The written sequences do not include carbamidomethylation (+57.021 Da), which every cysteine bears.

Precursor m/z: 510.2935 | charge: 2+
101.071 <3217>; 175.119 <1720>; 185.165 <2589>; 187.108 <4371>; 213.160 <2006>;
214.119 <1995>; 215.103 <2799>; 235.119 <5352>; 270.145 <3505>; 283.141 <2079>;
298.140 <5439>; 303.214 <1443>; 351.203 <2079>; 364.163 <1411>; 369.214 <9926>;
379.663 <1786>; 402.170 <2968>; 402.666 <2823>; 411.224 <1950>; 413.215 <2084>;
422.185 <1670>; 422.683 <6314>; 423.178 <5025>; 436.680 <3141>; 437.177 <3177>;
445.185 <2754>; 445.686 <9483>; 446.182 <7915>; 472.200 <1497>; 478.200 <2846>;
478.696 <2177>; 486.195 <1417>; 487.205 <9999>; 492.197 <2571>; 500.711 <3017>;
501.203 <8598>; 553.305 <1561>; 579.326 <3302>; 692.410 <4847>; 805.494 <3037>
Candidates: {"DVILFEKR": "very likely"}
Modifications: none; Calculated mass: 1018.5811 Da; Precursor error: -8.5 ppm; Matched intensity: 15%; Bonds covered: 5 of 7; Protein match: Plasminogen (Plg, P20918); Protein positions: 90-97; Taxon: Mus musculus; Order not fixed by the main ion series: D1-V2, F5-E6
Marked peaks:
ion	m/z
y1 +R	175.119
y2 +K	303.214
y4 +FE	579.326
y5 +L	692.410
y6 +I	805.494
b2 +DV	215.103
a2	187.108

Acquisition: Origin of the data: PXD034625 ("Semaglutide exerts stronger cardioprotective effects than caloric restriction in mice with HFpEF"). The sample was taken from Mus musculus. Recorded for this sample: material: blood plasma. The proteins had been digested by trypsin. Fragmentation technique: HCD.